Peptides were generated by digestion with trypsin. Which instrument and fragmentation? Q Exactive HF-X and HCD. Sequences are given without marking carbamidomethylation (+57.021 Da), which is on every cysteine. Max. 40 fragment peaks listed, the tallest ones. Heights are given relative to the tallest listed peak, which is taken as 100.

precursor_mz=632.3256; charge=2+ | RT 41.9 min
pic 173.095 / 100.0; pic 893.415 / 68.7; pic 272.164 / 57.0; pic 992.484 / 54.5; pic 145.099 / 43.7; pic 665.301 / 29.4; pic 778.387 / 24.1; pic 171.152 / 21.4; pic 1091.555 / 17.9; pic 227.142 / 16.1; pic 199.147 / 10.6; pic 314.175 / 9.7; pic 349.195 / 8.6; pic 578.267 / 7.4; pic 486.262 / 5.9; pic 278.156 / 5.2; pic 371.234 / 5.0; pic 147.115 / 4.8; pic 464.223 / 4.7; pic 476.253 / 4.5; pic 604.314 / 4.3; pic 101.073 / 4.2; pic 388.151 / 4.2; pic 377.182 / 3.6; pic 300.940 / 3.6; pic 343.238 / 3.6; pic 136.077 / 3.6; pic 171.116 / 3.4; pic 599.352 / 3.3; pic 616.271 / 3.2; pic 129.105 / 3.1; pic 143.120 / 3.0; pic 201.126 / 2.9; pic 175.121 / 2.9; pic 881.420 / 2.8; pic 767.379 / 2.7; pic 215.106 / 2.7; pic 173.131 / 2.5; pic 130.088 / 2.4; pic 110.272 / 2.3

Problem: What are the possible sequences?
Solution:
#1 TAVVDISNDAMK (prob. 99%)

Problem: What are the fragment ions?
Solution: 147.115 -> y1, 278.156 -> y2, 349.195 -> y3, 464.223 -> y4, 578.267 -> y5, 665.301 -> y6, 778.387 -> y7, 893.415 -> y8, 992.484 -> y9, 1091.555 -> y10, 173.095 -> b2, 272.164 -> b3, 371.234 -> b4, 486.262 -> b5, 599.352 -> b6, 129.105 -> y1-H2O, 130.088 -> y1-NH3, 145.099 -> a2, 343.238 -> a4, 143.120 -> int(AV-CO), 171.116 -> int(AV), 171.152 -> int(VV-CO), 173.131 -> int(IS-CO), 199.147 -> int(VV), 201.126 -> int(IS), 215.106 -> int(VD), 314.175 -> int(VVD), 388.151 -> int(SNDA)

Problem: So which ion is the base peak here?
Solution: Identity of m/z 173.095: b2 - the first 2 residues (TA), charge 1+.

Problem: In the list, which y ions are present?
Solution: y1, y2, y3, y4, y5, y6, y7, y8, y9 and y10.